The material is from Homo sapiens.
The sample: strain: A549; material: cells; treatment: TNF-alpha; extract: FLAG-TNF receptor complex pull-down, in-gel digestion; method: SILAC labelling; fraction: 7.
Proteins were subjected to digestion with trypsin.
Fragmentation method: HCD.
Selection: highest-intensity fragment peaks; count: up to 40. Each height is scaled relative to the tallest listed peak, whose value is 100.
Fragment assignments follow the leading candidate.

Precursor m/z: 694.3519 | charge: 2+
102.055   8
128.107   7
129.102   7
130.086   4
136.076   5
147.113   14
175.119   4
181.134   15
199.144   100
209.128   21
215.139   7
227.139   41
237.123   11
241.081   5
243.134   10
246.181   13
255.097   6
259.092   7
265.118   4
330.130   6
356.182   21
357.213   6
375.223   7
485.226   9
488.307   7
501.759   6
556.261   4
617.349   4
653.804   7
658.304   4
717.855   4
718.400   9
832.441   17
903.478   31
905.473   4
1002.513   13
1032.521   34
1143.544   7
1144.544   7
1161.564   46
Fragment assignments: 147.113 y1 +K, 246.181 y2 +V, 375.223 y3 +E, 488.307 y4 +L, 617.349 y5 +E, 718.400 y6 +T, 832.441 y7 +N, 903.478 y8 +A, 1032.521 y9 +E, 1161.564 y10 +E, 227.139 b2 +[Acetyl]-AL, 356.182 b3 +E, 485.226 b4 +E, 556.261 b5 +A, 129.102 y1-H2O, 130.086 y1-NH3, 357.213 y3-H2O, 1143.544 y10-H2O, 1144.544 y10-NH3, 209.128 b2-H2O, 199.144 a2, 215.139 int. LE-CO, 241.081 int. EE-H2O, 243.134 int. LE, 259.092 int. EE, 330.130 int. EEA, 102.055 imm E
Hits:
#1 [Acetyl]-ALEEANTELEVK: 99%
Calculated monoisotopic mass: 1386.6878 Da
Mass error: +1.0 ppm
Explained intensity: 83%
Bonds covered: 10 of 11
Residues the ladder does not order: A1-L2